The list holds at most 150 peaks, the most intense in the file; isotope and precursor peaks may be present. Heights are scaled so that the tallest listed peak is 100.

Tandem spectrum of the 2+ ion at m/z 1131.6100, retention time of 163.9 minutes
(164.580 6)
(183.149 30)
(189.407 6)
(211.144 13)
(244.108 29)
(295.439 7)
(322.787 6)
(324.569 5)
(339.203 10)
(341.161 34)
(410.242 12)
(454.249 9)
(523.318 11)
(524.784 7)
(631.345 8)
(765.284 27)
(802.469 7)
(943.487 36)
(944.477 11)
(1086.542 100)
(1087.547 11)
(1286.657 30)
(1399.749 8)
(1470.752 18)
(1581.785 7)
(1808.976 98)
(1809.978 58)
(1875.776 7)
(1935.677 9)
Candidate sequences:
- GWPIPLQALSLPELSGALEDR	90%
Mods: none; Monoisotopic mass: 2261.2056 Da; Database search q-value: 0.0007; From protein: Ankyrin repeat and SAM domain-containing protein 3 (Anks3, Q9CZK6); Position in protein: 606-626; Organism: Mus musculus; Neutral mass: 2261.205 Da
Fragment assignments: 1086.542: y10, 1286.657: y12, 1399.749: y13, 1808.976: y17, 244.108: b2, 341.161: b3, 454.249: b4, 183.149: int. PI-CO, 211.144: int. PI, 339.203: int. PLQ, 410.242: int. PLQA, 1087.547: y10 iso1, 1809.978: y17 iso1

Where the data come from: The sample comes from Mus musculus. Conditions of this sample: strain: Pkd1 flox/flox; Pax8rtTA; TetOCre; material: primary kidney cell culture; extract: anti-Anks3 immunoprecipitate, 75 kDa gel band. The protease here was trypsin. Measured on Q Exactive Plus.